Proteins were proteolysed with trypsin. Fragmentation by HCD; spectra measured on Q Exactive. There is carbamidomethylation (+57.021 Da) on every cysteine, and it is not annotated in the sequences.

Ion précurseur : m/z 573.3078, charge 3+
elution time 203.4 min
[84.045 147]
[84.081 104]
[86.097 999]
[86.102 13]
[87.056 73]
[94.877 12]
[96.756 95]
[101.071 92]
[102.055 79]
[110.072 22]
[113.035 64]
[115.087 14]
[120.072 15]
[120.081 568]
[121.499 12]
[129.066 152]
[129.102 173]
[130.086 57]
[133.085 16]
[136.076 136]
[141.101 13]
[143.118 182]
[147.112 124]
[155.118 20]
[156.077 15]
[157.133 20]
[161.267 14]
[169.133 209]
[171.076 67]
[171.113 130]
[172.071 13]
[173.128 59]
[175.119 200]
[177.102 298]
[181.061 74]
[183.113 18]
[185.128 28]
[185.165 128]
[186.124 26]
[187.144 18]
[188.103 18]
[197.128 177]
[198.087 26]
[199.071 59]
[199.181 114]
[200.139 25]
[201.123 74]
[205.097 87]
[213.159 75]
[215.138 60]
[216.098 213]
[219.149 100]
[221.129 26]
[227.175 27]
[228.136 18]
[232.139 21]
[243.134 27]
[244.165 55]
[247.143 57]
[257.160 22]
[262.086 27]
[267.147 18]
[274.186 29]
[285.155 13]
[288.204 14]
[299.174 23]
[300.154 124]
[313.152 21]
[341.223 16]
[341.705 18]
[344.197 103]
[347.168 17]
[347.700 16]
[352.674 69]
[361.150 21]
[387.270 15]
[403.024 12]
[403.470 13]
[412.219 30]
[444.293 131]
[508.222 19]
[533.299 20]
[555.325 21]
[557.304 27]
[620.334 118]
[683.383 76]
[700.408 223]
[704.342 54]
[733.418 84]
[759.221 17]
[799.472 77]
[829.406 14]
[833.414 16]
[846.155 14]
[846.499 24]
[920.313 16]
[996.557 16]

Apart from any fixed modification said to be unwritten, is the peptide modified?
Reportable modification: yes; oxidation on M8.

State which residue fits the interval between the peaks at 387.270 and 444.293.
A residue mass of 57.021, that of glycine (G), matches the observed gap of 57.023.

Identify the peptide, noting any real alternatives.
1. TNPVFVNM(+15.99)VQQGLVR - 99%

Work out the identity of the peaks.
86.097 → imm. L/I
120.081 → imm. F
700.408 → y6
216.098 → b2
175.119 → y1
84.045 → imm. Q-NH3
444.293 → y4
344.197 → internal PVF
101.071 → imm. Q
799.472 → y7
683.383 → y6-NH3
87.056 → imm. N
199.071 → b2-NH3
704.342 → internal PVFVNM(+15.99)
412.219 → b4
274.186 → y2
557.304 → internal PVFVN
198.087 → b2-H2O
257.160 → y2-NH3
555.325 → y5-NH3
313.152 → b3
508.222 → internal FVNM(+15.99)
188.103 → a2
996.557 → y9-CH4SO
387.270 → y3
285.155 → a3

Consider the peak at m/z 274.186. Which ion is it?
mz=274.186; ion=y2; description=the last 2 residues (VR), charge 1+

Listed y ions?
y1, y2, y3, y4, y6 and y7.